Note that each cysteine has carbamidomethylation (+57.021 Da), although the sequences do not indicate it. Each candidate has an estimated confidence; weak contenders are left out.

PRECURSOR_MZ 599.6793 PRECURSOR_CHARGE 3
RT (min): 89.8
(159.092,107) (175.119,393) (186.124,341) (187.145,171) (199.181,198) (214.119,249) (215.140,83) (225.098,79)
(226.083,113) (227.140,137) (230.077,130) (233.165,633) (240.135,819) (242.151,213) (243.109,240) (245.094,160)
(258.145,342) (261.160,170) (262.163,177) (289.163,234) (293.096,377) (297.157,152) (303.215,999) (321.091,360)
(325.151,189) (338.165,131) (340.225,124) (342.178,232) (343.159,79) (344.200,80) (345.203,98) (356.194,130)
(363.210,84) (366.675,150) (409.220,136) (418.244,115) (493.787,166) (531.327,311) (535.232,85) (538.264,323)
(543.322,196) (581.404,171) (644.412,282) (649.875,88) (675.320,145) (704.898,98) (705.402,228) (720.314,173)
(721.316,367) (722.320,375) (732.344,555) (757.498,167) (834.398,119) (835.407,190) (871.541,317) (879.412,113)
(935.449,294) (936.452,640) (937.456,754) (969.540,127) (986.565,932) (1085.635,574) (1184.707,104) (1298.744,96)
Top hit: GSIIQNVVN(+0.98)NLIIDKR
Posterior probability: 0.95
Modifications: deamidation on N9
Calculated monoisotopic mass: 1796.0156 Da
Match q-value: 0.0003
Order not shown by the fragments: G1-I3, I4-Q5
Peaks accounted for: y1 at 175.12, b3-18 at 240.14, b3 at 258.15, y2 at 303.22, int. QNV at 342.18, int. IQN at 356.19, y3 at 418.24, y8^2+ at 493.79, y4 at 531.33, y9^2+ at 543.32, y5 at 644.41, y11^2+ at 649.88, y12-18^2+ at 704.90, y12-17^2+ at 705.40, y6 at 757.50, y7 at 871.54, y8-17 at 969.54, y8 at 986.57, y9 at 1085.64, y10 at 1184.71, y11 at 1298.74

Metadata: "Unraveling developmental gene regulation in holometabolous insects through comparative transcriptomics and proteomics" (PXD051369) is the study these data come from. Sample species: Bombyx mori. Enzyme used for proteolysis: trypsin. The fragmentation method was HCD, and the measurements were made on Orbitrap Exploris 480.